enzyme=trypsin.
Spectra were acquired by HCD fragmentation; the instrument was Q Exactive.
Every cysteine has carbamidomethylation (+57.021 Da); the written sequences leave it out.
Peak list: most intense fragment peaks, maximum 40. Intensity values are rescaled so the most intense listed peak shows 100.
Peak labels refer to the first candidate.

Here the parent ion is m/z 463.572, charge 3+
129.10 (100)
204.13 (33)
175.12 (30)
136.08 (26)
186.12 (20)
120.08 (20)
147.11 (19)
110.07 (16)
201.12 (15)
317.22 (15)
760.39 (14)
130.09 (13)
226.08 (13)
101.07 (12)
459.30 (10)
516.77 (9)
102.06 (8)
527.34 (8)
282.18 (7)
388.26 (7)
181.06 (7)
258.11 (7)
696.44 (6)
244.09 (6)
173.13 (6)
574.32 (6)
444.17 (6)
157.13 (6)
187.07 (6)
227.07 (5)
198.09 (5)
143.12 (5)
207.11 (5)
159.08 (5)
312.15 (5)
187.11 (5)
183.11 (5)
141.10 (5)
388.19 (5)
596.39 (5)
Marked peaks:
y1 +K	147.11
y2 +G	204.13
y3 +L	317.22
y5 +AA	459.30
y6 +D	574.32
y8 +DA	760.39
y11++ +SGK	516.77
b2 +QD	244.09
y1-H2O	129.10
y1-NH3	130.09
y2-H2O	186.12
y2-NH3	187.11
b2-H2O	226.08
b2-NH3	227.07
a1	101.07
int(ADA)	258.11
int(SGKD)	388.19
Call: QDISGKDADAALGK
How sure: 0.99
Also possible: none in contention
Theoretical neutral mass: 1387.6943 Da
Matched intensity: 58%
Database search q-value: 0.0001
Residues whose order the peaks leave open: Q1-D2, S4-K6, D7-A8